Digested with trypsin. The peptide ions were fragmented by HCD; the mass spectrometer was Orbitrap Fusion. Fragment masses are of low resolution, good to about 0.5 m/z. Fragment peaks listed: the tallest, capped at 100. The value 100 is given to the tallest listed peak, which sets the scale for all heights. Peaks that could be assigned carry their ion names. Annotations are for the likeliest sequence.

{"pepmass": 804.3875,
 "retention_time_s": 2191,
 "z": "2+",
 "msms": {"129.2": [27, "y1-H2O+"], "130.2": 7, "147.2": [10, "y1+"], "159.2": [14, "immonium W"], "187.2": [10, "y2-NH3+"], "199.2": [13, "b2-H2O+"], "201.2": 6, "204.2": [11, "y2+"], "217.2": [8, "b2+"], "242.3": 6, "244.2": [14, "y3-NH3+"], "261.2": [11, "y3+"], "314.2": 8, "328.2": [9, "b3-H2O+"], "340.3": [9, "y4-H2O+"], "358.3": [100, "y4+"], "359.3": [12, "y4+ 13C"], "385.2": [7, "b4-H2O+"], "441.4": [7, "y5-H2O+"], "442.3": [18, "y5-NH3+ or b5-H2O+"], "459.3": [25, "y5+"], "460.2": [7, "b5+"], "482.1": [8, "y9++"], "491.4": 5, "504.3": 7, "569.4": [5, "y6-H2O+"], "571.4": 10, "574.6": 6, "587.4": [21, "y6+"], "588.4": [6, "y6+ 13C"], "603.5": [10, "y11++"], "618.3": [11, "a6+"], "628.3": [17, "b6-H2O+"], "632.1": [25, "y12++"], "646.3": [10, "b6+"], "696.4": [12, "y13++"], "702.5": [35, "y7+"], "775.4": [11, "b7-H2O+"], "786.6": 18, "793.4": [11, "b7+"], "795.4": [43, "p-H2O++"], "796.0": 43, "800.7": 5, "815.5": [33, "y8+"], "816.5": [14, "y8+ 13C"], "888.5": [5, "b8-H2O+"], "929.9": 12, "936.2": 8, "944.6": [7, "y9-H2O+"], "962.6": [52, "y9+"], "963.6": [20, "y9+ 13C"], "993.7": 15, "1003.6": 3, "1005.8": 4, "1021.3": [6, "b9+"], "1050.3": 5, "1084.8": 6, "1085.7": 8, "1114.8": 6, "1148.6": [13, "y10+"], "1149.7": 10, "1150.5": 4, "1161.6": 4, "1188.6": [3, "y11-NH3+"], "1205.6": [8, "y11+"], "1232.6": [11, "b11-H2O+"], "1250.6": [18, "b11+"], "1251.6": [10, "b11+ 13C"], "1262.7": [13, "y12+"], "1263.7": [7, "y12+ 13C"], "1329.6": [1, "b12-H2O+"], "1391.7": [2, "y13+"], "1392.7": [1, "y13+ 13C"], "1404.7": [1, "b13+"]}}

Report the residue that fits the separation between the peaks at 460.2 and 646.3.
Spacing 186.1 -> tryptophan (W), residue mass 186.1.

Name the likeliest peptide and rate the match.
ESEGGWFIDKTPGGK (very high, 99%)

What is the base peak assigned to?
mz=358.3; ion=y4+; description=the last 4 residues (PGGK), charge 1+

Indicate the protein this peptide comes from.
Nuclear valosin-containing protein-like (Nvl, Q9DBY8), residues 167 to 181.